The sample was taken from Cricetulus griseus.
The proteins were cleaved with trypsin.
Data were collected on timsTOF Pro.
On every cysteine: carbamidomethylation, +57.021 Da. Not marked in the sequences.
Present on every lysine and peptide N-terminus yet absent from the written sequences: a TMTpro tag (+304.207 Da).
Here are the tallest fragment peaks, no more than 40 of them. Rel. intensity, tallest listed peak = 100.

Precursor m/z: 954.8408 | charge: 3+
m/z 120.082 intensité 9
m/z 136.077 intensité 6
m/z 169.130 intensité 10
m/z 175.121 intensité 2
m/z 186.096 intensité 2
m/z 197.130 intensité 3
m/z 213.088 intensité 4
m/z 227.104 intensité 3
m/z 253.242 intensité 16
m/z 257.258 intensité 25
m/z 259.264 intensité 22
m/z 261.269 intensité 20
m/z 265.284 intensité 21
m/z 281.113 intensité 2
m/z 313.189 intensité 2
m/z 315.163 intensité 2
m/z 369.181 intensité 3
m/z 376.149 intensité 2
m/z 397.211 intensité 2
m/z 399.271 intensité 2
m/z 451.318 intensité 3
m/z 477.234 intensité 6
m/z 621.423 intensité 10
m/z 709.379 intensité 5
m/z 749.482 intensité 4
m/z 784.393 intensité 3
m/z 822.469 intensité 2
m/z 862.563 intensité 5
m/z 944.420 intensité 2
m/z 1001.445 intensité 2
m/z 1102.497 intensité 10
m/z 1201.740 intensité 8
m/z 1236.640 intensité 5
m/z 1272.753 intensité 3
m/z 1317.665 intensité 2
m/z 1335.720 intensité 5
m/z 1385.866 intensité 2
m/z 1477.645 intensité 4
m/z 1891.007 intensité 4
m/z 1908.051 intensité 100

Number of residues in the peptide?
Peptide length = 20 residues.

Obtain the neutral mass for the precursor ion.
It is 2861.501 Da, since (m/z − 1.00728) × 3 gives that value.

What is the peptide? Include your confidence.
ACTFCGTPDYIAPEILQGLK (0.99)

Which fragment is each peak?
* 120.082 = imm(F)
* 136.077 = imm(Y)
* 451.318 = y1
* 621.423 = y3
* 749.482 = y4
* 784.393 = b4
* 862.563 = y5
* 944.420 = b5
* 1001.445 = b6
* 1102.497 = b7
* 1201.740 = y8
* 1385.866 = y10
* 1477.645 = b10

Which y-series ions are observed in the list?
y1, y3, y4, y5, y8 and y10.

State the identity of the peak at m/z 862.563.
The signal at m/z 862.563 is annotated y5: the last 5 residues (LQGLK), charge 1+.